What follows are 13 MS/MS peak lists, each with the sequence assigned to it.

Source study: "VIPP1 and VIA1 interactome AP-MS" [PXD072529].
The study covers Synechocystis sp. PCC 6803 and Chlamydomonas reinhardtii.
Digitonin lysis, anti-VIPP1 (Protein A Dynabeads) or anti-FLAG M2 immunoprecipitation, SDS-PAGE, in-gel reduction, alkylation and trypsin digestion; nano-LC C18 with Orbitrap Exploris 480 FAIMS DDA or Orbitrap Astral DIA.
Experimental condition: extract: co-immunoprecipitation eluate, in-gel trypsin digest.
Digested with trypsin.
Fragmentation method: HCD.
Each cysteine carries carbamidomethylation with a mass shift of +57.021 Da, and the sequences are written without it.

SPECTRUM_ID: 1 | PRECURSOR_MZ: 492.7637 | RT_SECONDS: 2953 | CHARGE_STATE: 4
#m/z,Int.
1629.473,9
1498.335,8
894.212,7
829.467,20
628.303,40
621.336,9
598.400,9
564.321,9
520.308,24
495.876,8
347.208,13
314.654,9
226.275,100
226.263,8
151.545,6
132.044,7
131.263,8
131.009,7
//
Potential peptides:
#1 VRQEDVDSPLCAVRPVK 0.90
Precursor error: -0.1 ppm
Explained intensity: 41%
Cleavages seen: 5 of 16
Neutral mass: 1967.026 Da
Identified fragments:
628.30	b(5)
520.31	y(9)^2+
829.47	y(7)
347.21	y(9)^3+
598.40	y(5)
621.34	y(11)^2+
314.65	b(5)^2+

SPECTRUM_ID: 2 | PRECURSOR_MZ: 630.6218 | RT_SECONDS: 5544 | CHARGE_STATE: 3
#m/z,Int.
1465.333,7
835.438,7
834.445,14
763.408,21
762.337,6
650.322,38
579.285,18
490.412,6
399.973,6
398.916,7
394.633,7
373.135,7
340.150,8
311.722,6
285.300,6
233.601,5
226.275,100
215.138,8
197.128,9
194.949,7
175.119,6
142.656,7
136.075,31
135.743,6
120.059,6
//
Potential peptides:
#1 EIDAGEYDYAIAFQER 0.90
Precursor error: -2.3 ppm
Explained intensity: 43%
Cleavages seen: 5 of 15
Neutral mass: 1888.844 Da
Identified fragments:
650.32	y(5)
136.08	imm. Y
763.41	y(6)
579.29	y(4)
834.45	y(7)
215.14	a(2)
340.15	b(3)-18
373.14	internal DAGE
175.12	y(1)

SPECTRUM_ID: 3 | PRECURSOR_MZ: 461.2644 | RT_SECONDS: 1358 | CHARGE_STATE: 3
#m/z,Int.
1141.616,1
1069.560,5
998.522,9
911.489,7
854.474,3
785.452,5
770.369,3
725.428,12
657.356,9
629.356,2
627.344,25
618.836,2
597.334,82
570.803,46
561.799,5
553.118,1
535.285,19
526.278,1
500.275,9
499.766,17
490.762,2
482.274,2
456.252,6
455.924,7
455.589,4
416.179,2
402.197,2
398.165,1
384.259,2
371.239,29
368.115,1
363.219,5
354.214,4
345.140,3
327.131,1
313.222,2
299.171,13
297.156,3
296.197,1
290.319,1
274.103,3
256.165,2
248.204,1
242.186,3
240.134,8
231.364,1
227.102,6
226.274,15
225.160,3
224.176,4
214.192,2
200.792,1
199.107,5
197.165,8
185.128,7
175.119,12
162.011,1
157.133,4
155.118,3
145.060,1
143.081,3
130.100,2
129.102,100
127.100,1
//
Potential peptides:
#1 KLAASGEKPEPVR 0.99
Precursor error: -0.8 ppm
Explained intensity: 70%
Cleavages seen: 10 of 12
Neutral mass: 1380.771 Da
Identified fragments:
597.33	y(5)
570.80	y(11)^2+
371.24	y(3)
627.34	y(12)^2+
535.29	y(10)^2+
499.77	y(9)^2+
299.17	y(5)^2+
725.43	y(6)
175.12	y(1)
998.52	y(9)
657.36	b(7)
185.13	internal LA
911.49	y(8)
455.92	parent-17^3+ isotope
227.10	internal PE
456.25	y(8)^2+
1069.56	y(10)
199.11	internal PE-28
561.80	y(11)-18^2+
785.45	b(8)
363.22	y(6)^2+
157.13	internal LA-28
455.59	parent-17^3+
354.21	y(3)-17
224.18	b(2)-18
242.19	b(2)
854.47	y(7)
143.08	internal AA
225.16	b(2)-17
345.14	internal ASGE
274.10	internal SGE
629.36	a(7)
618.84	y(12)-17^2+
490.76	y(9)-18^2+
482.27	y(4)-18
402.20	internal SGEK
256.17	internal LAA
384.26	b(4)
214.19	a(2)
313.22	b(3)
145.06	internal SG
296.20	b(3)-17
526.28	y(10)-18^2+

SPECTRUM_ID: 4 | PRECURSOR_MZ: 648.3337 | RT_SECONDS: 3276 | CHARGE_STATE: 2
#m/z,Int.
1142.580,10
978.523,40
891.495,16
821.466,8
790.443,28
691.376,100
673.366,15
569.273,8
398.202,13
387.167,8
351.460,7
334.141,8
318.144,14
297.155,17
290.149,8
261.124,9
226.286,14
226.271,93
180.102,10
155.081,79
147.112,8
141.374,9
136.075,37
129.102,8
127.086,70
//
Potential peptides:
#1 GPYSTVPAQTFK 0.99
Precursor error: -2.2 ppm
Explained intensity: 74%
Cleavages seen: 6 of 11
Neutral mass: 1294.653 Da
Identified fragments:
691.38	y(6)
155.08	b(2)
127.09	a(2)
978.52	y(9)
136.08	imm. Y
790.44	y(7)
297.16	internal PAQ
891.50	y(8)
673.37	y(6)-18
318.14	b(3)
398.20	internal PAQT
261.12	internal PY
147.11	y(1)
290.15	a(3)
129.10	y(1)-18
387.17	b(4)-18

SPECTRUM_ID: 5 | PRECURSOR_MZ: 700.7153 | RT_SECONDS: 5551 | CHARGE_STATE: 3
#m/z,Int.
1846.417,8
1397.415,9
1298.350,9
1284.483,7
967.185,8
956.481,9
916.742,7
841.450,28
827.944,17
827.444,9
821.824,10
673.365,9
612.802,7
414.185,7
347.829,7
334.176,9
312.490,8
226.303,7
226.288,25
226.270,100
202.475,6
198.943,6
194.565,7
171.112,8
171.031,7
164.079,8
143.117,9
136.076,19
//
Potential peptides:
#1 VAYIDLLDIKDPAGVSPASR 0.90
Precursor error: -1.0 ppm
Explained intensity: 32%
Cleavages seen: 6 of 19
Neutral mass: 2099.124 Da
Identified fragments:
841.45	y(9)
136.08	imm. Y
827.94	y(16)^2+ isotope
673.37	y(7)
827.44	y(16)^2+
334.18	b(3)
956.48	y(10)
143.12	a(2)
171.11	b(2)

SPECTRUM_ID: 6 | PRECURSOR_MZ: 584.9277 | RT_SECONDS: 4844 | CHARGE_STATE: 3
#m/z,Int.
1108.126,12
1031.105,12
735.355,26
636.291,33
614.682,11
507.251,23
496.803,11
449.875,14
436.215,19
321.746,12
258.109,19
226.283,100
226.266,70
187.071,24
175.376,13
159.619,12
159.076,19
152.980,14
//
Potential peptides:
#1 DAAASMAEAAEVEASSSR 0.90
Precursor error: -1.1 ppm
Explained intensity: 31%
Cleavages seen: 5 of 17
Neutral mass: 1751.761 Da
Identified fragments:
636.29	y(6)
187.07	b(2)
507.25	y(5)
159.08	a(2)
436.22	y(4)
258.11	b(3)

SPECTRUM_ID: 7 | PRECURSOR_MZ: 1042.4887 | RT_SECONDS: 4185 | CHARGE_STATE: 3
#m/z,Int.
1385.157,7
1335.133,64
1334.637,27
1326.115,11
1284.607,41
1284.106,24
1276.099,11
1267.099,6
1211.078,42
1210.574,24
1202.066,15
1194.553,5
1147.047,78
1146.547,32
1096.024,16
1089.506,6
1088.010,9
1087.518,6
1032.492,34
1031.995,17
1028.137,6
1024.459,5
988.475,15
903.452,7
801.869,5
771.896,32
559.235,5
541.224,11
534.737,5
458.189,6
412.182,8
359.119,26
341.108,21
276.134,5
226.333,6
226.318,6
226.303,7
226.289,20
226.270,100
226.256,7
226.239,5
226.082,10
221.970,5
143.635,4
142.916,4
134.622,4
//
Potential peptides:
#1 ENDVTFQTQSGNFDNRPHSFQVYAPAR 0.90
Precursor error: +1.8 ppm
Explained intensity: 69%
Cleavages seen: 9 of 26
Neutral mass: 3124.444 Da
Identified fragments:
1147.05	y(20)^2+ isotope
1335.13	y(23)^2+ isotope
1211.08	y(21)^2+ isotope
1284.61	y(22)^2+ isotope
1032.49	y(18)^2+ isotope
771.90	y(13)^2+
1146.55	y(20)^2+
1334.64	y(23)^2+
359.12	b(3)
1210.57	y(21)^2+
1284.11	y(22)^2+
341.11	b(3)-18
1032.00	y(18)^2+
1096.02	y(19)^2+
1202.07	y(21)-17^2+
988.48	y(17)^2+
1326.12	y(23)-17^2+
541.22	b(5)-18
226.08	b(2)-18
1087.52	y(19)-17^2+
458.19	b(4)
559.24	b(5)

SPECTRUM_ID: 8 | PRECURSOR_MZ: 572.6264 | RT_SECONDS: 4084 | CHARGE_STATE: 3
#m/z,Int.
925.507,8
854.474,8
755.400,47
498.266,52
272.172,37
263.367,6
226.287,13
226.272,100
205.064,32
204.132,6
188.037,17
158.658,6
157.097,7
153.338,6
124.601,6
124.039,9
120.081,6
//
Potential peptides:
#1 GM[+15.9949]LPSTTSAVGSLPEPR 0.90
Precursor error: +0.8 ppm
Explained intensity: 53%
Cleavages seen: 6 of 16
Neutral mass: 1714.857 Da
Identified fragments:
498.27	y(4)
755.40	y(7)
272.17	y(2)
205.06	b(2)
854.47	y(8)
925.51	y(9)
157.10	internal VG

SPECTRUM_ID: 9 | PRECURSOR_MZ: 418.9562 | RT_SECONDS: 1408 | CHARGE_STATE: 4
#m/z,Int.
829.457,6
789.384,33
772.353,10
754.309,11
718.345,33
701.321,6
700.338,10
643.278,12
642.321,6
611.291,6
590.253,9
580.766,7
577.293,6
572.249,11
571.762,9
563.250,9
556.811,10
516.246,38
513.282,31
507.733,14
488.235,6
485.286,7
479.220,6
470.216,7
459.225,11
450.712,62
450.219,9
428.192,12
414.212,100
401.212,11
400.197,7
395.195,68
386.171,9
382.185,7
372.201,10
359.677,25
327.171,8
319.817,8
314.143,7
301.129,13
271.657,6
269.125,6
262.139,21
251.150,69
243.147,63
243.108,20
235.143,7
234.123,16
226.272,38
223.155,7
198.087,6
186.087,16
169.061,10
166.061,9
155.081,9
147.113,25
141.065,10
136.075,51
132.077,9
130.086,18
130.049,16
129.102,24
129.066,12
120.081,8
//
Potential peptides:
#1 LHYVEGGQAGNREDK 0.99
Precursor error: -0.5 ppm
Explained intensity: 69%
Cleavages seen: 9 of 14
Neutral mass: 1671.796 Da
Identified fragments:
414.21	b(3)
251.15	b(2)
395.20	y(7)^2+
450.71	y(8)-17^2+
136.08	imm. Y
516.25	y(10)^2+
718.35	y(6)
789.38	y(7)
513.28	b(4)
147.11	y(1)
359.68	y(6)^2+
129.10	y(1)-18
262.14	y(2)
243.11	internal GGQ
130.09	y(1)-17
186.09	internal GQ
507.73	y(10)-17^2+
301.13	internal HY
129.07	internal AG
572.25	y(11)-17^2+
459.23	y(8)^2+
772.35	y(7)-17
700.34	y(6)-18
571.76	y(11)-18^2+
450.22	y(8)-18^2+
314.14	internal GGQA
580.77	y(11)^2+
223.16	a(2)
400.20	internal HYV
485.29	a(4)
701.32	y(6)-17
479.22	y(9)-17^2+
642.32	b(5)

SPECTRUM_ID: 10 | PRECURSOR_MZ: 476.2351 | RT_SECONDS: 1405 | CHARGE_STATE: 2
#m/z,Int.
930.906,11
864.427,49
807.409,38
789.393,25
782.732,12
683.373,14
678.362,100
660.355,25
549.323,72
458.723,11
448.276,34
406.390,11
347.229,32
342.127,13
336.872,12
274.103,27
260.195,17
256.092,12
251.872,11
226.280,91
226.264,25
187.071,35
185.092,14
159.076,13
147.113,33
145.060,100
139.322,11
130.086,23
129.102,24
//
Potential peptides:
#1 SGEETTSLK 0.99
Precursor error: -0.0 ppm
Explained intensity: 74%
Cleavages seen: 8 of 8
Neutral mass: 950.456 Da
Identified fragments:
678.36	y(6)
145.06	b(2)
549.32	y(5)
864.43	y(8)
807.41	y(7)
187.07	internal GE
448.28	y(4)
147.11	y(1)
347.23	y(3)
274.10	b(3)
660.36	y(6)-18
789.39	y(7)-18
129.10	y(1)-18
130.09	y(1)-17
260.20	y(2)
159.08	internal GE-28
256.09	b(3)-18

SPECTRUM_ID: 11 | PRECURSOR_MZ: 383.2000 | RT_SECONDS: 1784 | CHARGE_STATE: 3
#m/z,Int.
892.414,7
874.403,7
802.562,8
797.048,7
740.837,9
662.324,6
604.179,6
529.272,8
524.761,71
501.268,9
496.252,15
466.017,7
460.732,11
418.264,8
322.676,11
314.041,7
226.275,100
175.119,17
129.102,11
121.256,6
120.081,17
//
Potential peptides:
#1 VGAFETRPDR 0.99
Precursor error: +0.0 ppm
Explained intensity: 44%
Cleavages seen: 5 of 9
Neutral mass: 1146.578 Da
Identified fragments:
524.76	y(9)^2+
120.08	imm. F
175.12	y(1)
496.25	y(8)^2+
322.68	y(5)^2+
129.10	a(2)
460.73	y(7)^2+

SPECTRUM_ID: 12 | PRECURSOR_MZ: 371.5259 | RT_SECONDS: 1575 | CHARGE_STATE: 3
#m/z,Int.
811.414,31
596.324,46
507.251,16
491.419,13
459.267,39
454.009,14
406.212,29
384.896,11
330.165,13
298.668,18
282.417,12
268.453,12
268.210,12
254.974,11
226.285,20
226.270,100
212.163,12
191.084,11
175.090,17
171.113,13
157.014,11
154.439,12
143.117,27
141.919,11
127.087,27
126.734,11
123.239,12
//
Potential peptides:
#1 VAMSQHGLNR 0.99
Precursor error: +0.2 ppm
Explained intensity: 39%
Cleavages seen: 5 of 9
Neutral mass: 1111.556 Da
Identified fragments:
596.32	y(5)
459.27	y(4)
811.41	y(7)
406.21	y(7)^2+
143.12	a(2)
298.67	y(5)^2+
507.25	y(9)^2+
171.11	b(2)

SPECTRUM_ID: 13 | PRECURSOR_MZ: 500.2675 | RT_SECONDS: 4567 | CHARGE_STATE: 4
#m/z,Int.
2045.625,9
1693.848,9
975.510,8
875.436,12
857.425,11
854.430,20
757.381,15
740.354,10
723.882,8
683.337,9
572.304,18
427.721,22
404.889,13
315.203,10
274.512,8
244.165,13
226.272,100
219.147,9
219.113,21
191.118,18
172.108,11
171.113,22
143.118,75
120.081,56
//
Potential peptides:
#1 AVFAFLTHGTVPGQEQAPK 0.90
Precursor error: +1.9 ppm
Explained intensity: 61%
Cleavages seen: 6 of 18
Neutral mass: 1997.041 Da
Identified fragments:
143.12	a(2)
120.08	imm. F
171.11	b(2)
427.72	y(8)^2+
219.11	internal FA
854.43	y(8)
572.30	y(5)
191.12	internal FA-28
757.38	y(7)
244.17	y(2)
315.20	y(3)
740.35	y(7)-17
683.34	y(6)-17